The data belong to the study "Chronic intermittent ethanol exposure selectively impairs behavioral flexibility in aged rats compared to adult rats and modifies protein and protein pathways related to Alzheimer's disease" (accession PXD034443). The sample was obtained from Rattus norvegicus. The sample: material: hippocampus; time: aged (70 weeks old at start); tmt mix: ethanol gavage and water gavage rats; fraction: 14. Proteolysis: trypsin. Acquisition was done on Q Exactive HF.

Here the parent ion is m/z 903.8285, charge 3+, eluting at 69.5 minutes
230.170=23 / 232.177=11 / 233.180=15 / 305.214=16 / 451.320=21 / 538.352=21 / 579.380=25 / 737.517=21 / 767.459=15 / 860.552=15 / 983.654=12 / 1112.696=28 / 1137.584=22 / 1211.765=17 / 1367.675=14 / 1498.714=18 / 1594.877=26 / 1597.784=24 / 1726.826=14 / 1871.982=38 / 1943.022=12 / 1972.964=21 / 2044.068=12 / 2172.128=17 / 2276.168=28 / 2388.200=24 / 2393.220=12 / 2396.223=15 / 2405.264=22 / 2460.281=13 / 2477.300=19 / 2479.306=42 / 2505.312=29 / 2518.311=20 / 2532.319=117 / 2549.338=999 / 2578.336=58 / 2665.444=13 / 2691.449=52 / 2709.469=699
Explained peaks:
* 451.320 = y1 +K(+304.21)
* 538.352 = y2 +S
* 767.459 = y4 +TQ
* 1367.675 = y9
* 1498.714 = y10 +M
* 1597.784 = y11 +V
* 1726.826 = y12 +E
* 1972.964 = y14 +FV
* 737.517 = b1 +(+304.21)-K(+304.21)
* 983.654 = b3 +FV
* 1112.696 = b4 +E
* 1211.765 = b5 +V
* 1594.877 = b8 +MTE(+21.98)
* 1871.982 = b10 +YN
* 1943.022 = b11 +A
* 2044.068 = b12 +T
* 2172.128 = b13 +Q
* 2709.469 = p
* 305.214 = whole tag
Shortlist:
1. (+304.21)-K(+304.21)FVEVMTEYNATQSK(+304.21), carrying a sodium ion in place of a proton (+21.982 Da) at an undetermined site (confidence 40%)
2. another sequence or form (confidence 60%)
Neutral mass: 2708.464 Da